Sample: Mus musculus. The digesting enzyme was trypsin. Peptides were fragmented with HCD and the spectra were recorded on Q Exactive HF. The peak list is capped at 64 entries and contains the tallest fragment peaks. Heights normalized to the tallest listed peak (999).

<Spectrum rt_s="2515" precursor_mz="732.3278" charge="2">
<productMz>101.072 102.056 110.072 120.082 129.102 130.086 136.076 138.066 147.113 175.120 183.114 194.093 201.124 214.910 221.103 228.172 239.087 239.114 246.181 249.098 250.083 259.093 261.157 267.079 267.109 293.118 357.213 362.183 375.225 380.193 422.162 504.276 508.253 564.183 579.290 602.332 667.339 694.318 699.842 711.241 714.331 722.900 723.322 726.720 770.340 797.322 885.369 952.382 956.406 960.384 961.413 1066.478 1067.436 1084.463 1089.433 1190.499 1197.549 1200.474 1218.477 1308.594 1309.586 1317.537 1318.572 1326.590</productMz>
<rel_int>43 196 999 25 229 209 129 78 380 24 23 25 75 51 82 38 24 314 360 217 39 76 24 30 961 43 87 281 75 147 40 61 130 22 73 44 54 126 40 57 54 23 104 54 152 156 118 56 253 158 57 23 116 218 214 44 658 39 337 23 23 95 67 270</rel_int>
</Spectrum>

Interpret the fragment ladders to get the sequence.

From precursor m/z 732.3278 and charge 2+, the neutral mass comes to 1462.641 Da.

y series, C-terminal residue first, counted from water plus a proton (19.018):
y1 147.113: +128.095 = K
y2 246.181: +99.068 = V
y3 375.225: +129.044 = E
y(n) 770.340: +395.115 = a gap, left open
y(n) 885.369: +115.029 = maybe D
y(n) 956.406: +71.037 = A
y(n) 1084.463: +128.057 = Q
y(n) 1197.549: +113.086 = L/I
y(n) 1326.590: +129.041 = E
The last y ion falls 137.06 short of MH+, which corresponds to H

b ladder, starting at 1.007 for a proton, read from the N-terminus:
b2 267.109: +266.102 = possibly E + H
b3 380.193: +113.084 = L/I
b4 508.253: +128.060 = Q
b5 579.290: +71.037 = A
b6 694.318: +115.028 = maybe D
b7 797.322: +103.004 = C
b8 960.384: +163.062 = Y
b9 1089.433: +129.049 = E
b10 1218.477: +129.044 = E
b11 1317.537: +99.060 = V
From the final b ion to the whole peptide (MH+ minus water): 128.10 = K

What the steps support is HELQA<gap 115.028>CYEEVK; they leave the rest open. L = Leu or Ile.

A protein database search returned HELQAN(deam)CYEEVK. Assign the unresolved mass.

N(deam) accounts for the 115.028 gap (calc. 115.027).
The whole peptide comes to 1462.640 Da, against 1462.641 measured.

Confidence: very strong
What each peak is: 101.072 Q immonium | 102.056 E immonium | 110.072 H immonium | 129.102 y1-H2O+ | 130.086 y1-NH3+ | 136.076 Y immonium | 147.113 y1+ | 228.172 y2-H2O+ | 239.087 internal-CY-CO | 239.114 a2+ | 246.181 y2+ | 249.098 b2-H2O+ | 259.093 internal-EE | 267.079 internal-CY | 267.109 b2+ | 357.213 y3-H2O+ | 362.183 b3-H2O+ | 375.225 y3+ | 380.193 b3+ | 508.253 b4+ | 579.290 b5+ | 694.318 b6+ | 723.322 precursor-H2O++ | 770.340 y6+ | 797.322 b7+ | 885.369 y7+ | 956.406 y8+ | 960.384 b8+ | 1067.436 y9-NH3+ | 1084.463 y9+ | 1089.433 b9+ | 1197.549 y10+ | 1200.474 b10-H2O+ | 1218.477 b10+ | 1317.537 b11+ | 1326.590 y11+